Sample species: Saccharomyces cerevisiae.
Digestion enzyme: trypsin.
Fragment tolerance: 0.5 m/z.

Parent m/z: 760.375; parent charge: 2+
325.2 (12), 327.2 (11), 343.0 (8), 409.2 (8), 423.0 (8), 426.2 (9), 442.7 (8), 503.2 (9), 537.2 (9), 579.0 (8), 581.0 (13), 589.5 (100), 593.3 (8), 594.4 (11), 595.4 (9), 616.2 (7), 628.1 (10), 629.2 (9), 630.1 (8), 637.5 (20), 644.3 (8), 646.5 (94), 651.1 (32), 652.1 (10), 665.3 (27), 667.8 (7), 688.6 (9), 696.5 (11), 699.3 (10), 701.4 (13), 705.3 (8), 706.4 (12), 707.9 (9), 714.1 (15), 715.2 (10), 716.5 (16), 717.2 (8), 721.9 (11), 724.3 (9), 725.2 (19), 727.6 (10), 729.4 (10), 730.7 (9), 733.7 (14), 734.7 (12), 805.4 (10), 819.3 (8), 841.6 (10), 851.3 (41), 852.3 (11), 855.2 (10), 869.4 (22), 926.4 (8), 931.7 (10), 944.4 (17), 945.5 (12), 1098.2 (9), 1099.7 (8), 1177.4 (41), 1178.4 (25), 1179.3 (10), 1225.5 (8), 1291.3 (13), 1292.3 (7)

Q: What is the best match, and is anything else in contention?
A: EVNPNDVSAGNYIK (high, 99%)

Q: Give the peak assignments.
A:
343.0,b3
426.2,y8++
537.2,y4
589.5,y11++
646.5,y12++
651.1,b6-H2O
665.3,y6
851.3,y8
852.3,y8 isotope
855.2,b8
926.4,b9
1177.4,y11
1178.4,y11 isotope
1291.3,y12
1292.3,y12 isotope

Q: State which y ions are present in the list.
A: y4, y6, y8, y11 and y12.

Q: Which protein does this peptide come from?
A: Homeostatic regulator of DAG (CRM2, Q12275), residues 1387 to 1400.